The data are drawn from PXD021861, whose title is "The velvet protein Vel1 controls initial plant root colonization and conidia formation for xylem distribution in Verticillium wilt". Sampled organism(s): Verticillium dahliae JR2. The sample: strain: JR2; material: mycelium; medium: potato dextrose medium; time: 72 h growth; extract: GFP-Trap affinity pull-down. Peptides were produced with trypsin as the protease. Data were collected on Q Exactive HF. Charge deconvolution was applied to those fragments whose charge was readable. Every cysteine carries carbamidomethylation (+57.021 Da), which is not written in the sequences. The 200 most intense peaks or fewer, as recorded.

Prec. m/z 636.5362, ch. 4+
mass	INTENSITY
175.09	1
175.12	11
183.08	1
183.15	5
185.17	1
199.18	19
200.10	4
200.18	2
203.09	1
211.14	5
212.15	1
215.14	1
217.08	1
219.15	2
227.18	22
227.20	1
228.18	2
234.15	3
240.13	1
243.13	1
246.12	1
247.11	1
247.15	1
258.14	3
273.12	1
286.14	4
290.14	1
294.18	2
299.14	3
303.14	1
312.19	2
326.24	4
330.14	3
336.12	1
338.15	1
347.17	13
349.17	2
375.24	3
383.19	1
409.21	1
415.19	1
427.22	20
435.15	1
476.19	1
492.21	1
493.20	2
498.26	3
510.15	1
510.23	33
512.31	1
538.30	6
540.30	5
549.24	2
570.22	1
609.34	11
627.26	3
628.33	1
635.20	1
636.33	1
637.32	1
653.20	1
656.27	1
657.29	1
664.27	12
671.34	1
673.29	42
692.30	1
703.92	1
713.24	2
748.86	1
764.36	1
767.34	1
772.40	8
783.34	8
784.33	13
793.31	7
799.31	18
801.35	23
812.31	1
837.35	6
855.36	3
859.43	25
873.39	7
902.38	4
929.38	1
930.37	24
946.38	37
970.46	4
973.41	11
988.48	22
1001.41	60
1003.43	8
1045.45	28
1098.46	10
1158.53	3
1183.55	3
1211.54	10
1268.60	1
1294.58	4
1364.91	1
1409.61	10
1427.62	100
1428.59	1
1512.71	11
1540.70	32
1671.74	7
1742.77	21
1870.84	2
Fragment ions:
- y1 +R, 175.12
- y2 +D, 290.14
- y3 +G, 347.17
- y4 +Y, 510.23
- y5 +Y, 673.29
- y6 +Q, 801.35
- y8 +MA, 1003.43
- b4, 549.24
- b5 +D, 664.27
- b6 +E, 793.31
- b7 +H, 930.37
- b8 +A, 1001.41
- b9 +P, 1098.46
- b10 +I, 1211.54
- b12 +TD, 1427.62
- b13 +L, 1540.70
- b14 +M, 1671.74
- b15 +A, 1742.77
- b16 +Q, 1870.84
- y2-NH3, 273.12
- y3-NH3, 330.14
- y4-NH3, 493.20
- y4-NH3 2+, 247.11
- y5-NH3, 656.27
- y6-H2O, 783.34
- y6-NH3, 784.33
- y7-NH3, 855.36
- b2-NH3, 303.14
- b8-H2O 2+, 492.21
- b11-H2O, 1294.58
- b12-H2O, 1409.61
- a7, 902.38
- a8, 973.41
- a10, 1183.55
- a13, 1512.71
- MA-CO internal, 175.09
- PI-CO internal, 183.15
- AQ internal, 200.10
- MA internal, 203.09
- PI internal, 211.14
- IT internal, 215.14
- TD internal, 217.08
- PIT-H2O internal, 294.18
- PIT internal, 312.19
- YGD internal, 336.12
- EHA internal, 338.15
- PITD internal, 427.22
- PITDL internal, 540.30
- PI internal iso1, 212.15
Call: YRNDDEHAPITDLMAQYYGDR [0.99]
Formula: C109H159N31O38S | Calculated monoisotopic mass: 2542.1183 Da | Precursor mass error: -1.0 ppm | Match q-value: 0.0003 | Order taken from the database: Y1-D4, T11-D12